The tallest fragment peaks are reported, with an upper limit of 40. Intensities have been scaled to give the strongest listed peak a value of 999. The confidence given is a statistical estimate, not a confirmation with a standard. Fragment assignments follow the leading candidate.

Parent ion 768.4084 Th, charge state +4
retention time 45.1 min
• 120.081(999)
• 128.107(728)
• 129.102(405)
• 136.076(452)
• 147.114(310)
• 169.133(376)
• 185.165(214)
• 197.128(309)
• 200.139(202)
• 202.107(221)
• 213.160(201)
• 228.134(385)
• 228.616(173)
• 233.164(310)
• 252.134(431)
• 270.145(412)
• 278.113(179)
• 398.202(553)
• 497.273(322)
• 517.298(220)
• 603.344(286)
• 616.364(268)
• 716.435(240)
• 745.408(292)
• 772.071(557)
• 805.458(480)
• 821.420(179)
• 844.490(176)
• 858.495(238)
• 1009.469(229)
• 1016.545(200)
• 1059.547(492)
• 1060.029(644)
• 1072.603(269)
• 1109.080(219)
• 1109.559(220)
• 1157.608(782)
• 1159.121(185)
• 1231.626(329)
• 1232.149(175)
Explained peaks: 147.11: y1+ +K; 517.30: y5+; 616.36: y6+ +V; 745.41: y7+ +E; 858.50: y8+ +L; 1072.60: y10+ +DV; 1059.55: y18++; 1109.08: y19++ +V; 1157.61: y20++ +P; 772.07: y20+++; 270.15: b2+ +(ac)-LN; 398.20: b3+ +Q; 497.27: b4+ +V; 129.10: y1-H2O+; 200.14: y2-H2O+; 252.13: b2-H2O+; 128.11: a1+; 169.13: internal PV-CO; 185.17: internal VI-CO; 197.13: internal PV; 213.16: internal VI; 228.13: internal QV; 278.11: internal YN; 120.08: imm. F; 136.08: imm. Y
Best candidate: (ac)-LNQVIFPVSYNDKFYKDVLEVGELAK 0.35

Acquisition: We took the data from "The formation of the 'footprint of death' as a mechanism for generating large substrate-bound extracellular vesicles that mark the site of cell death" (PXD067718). The sample is from Homo sapiens. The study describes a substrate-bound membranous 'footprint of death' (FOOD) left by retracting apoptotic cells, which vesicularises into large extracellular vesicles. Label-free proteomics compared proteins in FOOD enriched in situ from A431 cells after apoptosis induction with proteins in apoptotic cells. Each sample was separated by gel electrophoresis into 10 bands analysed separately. Recorded for this sample: strain: A431; treatment: BH3-mimetic cocktail (ABT-737 plus S63845); dose: 2.5 µM ABT-737, 0.5 µM S63845. Digestion of the proteins employed trypsin. Instrument: Orbitrap Eclipse; fragmentation: HCD.